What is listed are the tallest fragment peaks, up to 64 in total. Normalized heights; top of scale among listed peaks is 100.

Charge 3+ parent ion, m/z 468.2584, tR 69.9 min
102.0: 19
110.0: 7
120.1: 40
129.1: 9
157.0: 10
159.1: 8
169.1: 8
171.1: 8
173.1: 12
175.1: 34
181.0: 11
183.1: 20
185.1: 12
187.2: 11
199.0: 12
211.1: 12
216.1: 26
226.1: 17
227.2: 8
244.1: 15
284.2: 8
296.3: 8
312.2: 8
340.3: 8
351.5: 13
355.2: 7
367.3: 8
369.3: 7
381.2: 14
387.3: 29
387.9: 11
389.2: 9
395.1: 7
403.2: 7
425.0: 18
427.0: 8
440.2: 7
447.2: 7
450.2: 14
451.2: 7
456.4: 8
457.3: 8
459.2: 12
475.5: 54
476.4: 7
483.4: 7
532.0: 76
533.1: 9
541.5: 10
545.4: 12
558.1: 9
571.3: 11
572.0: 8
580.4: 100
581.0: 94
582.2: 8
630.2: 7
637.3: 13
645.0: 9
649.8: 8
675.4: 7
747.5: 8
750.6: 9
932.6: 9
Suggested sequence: NEPLTFAWLRR
Estimated confidence: secure
Chemical formula: C65H99N19O16
Theoretical neutral mass: 1401.7517 Da
Error: +1.2 ppm
Intensity explained: 44%
Backbone bonds with an ion: 7 of 10
Stretches of unproven order: A7-R10
Marked peaks: {"y1 +R": 175.1, "y5^2+": 351.5, "y6^2+ +F": 425.0, "y7^2+ +T": 475.5, "y8^2+ +L": 532.0, "y8^3+": 355.2, "y9^2+ +P": 580.4, "y10^2+ +E": 645.0, "b2 +NE": 244.1, "b2-H2O": 226.1, "a2": 216.1, "b7^2+ or y9^3+": 387.3, "F immonium": 120.1, "W immonium": 159.1}

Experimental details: The digest was prepared with trypsin. Acquired on Orbitrap Eclipse. The fragment scans are low resolution (about ±0.5 m/z).